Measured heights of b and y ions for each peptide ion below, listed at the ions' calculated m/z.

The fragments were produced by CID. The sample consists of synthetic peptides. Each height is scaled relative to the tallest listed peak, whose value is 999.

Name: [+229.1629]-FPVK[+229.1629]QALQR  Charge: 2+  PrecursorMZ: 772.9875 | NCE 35
peak_mz: 303.178 height: 20 id: y2; peak_mz: 377.239 height: 370 id: b1
peak_mz: 416.262 height: 50 id: y3; peak_mz: 474.291 height: 30 id: b2
peak_mz: 487.299 height: 60 id: y4; peak_mz: 529.842 height: 30 id: b5++
peak_mz: 536.345 height: 10 id: y7++; peak_mz: 565.360 height: 40 id: b6++
peak_mz: 573.360 height: 50 id: b3; peak_mz: 584.872 height: 669 id: y8++
peak_mz: 615.357 height: 50 id: y5; peak_mz: 621.902 height: 60 id: b7++
peak_mz: 685.932 height: 240 id: b8++; peak_mz: 930.618 height: 60 id: b4
peak_mz: 972.615 height: 80 id: y6; peak_mz: 1058.676 height: 60 id: b5
peak_mz: 1071.684 height: 40 id: y7; peak_mz: 1129.713 height: 40 id: b6
peak_mz: 1168.736 height: 999 id: y8; peak_mz: 1242.797 height: 60 id: b7
peak_mz: 1370.856 height: 190 id: b8

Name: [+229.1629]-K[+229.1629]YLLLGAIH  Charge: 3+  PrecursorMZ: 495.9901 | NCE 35
peak_mz: 156.077 height: 150 id: y1; peak_mz: 269.161 height: 20 id: y2
peak_mz: 294.218 height: 10 id: b1++; peak_mz: 375.749 height: 20 id: b2++
peak_mz: 432.291 height: 60 id: b3++; peak_mz: 488.833 height: 70 id: b4++
peak_mz: 545.375 height: 80 id: b5++; peak_mz: 573.886 height: 250 id: b6++
peak_mz: 609.405 height: 969 id: b7++; peak_mz: 665.947 height: 999 id: b8++
peak_mz: 1217.802 height: 20 id: b7

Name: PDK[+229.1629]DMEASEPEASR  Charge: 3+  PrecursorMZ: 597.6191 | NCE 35
peak_mz: 175.119 height: 10 id: y1; peak_mz: 213.087 height: 30 id: b2
peak_mz: 262.151 height: 20 id: y2; peak_mz: 280.145 height: 80 id: y5++
peak_mz: 285.676 height: 90 id: b3++; peak_mz: 333.188 height: 70 id: y3
peak_mz: 343.190 height: 300 id: b4++; peak_mz: 344.667 height: 20 id: y6++
peak_mz: 408.710 height: 160 id: b5++; peak_mz: 423.701 height: 10 id: y8++
peak_mz: 462.231 height: 50 id: y4; peak_mz: 473.231 height: 490 id: b6++
peak_mz: 488.223 height: 30 id: y9++; peak_mz: 508.750 height: 310 id: b7++
peak_mz: 552.266 height: 150 id: b8++; peak_mz: 553.743 height: 70 id: y10++
peak_mz: 559.283 height: 999 id: y5; peak_mz: 570.345 height: 270 id: b3
peak_mz: 616.787 height: 320 id: b9++; peak_mz: 665.313 height: 30 id: b10++
peak_mz: 685.372 height: 210 id: b4; peak_mz: 688.326 height: 170 id: y6
peak_mz: 729.835 height: 60 id: b11++; peak_mz: 765.353 height: 20 id: b12++
peak_mz: 775.358 height: 440 id: y7; peak_mz: 789.885 height: 70 id: y12++
peak_mz: 808.869 height: 40 id: b13++; peak_mz: 816.412 height: 60 id: b5
peak_mz: 846.395 height: 420 id: y8; peak_mz: 847.399 height: 220 id: y13++
peak_mz: 945.455 height: 30 id: b6; peak_mz: 975.438 height: 170 id: y9
peak_mz: 1016.492 height: 20 id: b7; peak_mz: 1106.478 height: 40 id: y10
peak_mz: 1232.567 height: 30 id: b9

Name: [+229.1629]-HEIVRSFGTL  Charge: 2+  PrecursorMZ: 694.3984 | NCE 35
peak_mz: 367.229 height: 458 id: b1; peak_mz: 432.766 height: 333 id: b5++
peak_mz: 437.239 height: 42 id: y4; peak_mz: 476.282 height: 125 id: b6++
peak_mz: 496.272 height: 708 id: b2; peak_mz: 549.817 height: 250 id: b7++
peak_mz: 578.327 height: 291 id: b8++; peak_mz: 609.356 height: 458 id: b3
peak_mz: 628.851 height: 999 id: b9++; peak_mz: 680.373 height: 291 id: y6
peak_mz: 708.424 height: 375 id: b4; peak_mz: 779.441 height: 375 id: y7
peak_mz: 864.525 height: 83 id: b5; peak_mz: 892.525 height: 833 id: y8
peak_mz: 1021.568 height: 916 id: y9

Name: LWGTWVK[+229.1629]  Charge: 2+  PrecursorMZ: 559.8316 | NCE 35
peak_mz: 300.171 height: 190 id: b2; peak_mz: 357.192 height: 50 id: b3
peak_mz: 376.276 height: 999 id: y1; peak_mz: 410.250 height: 10 id: y5++
peak_mz: 458.240 height: 140 id: b4; peak_mz: 475.344 height: 599 id: y2
peak_mz: 503.290 height: 140 id: y6++; peak_mz: 644.319 height: 170 id: b5
peak_mz: 661.423 height: 330 id: y3; peak_mz: 743.388 height: 160 id: b6
peak_mz: 762.471 height: 110 id: y4; peak_mz: 819.493 height: 450 id: y5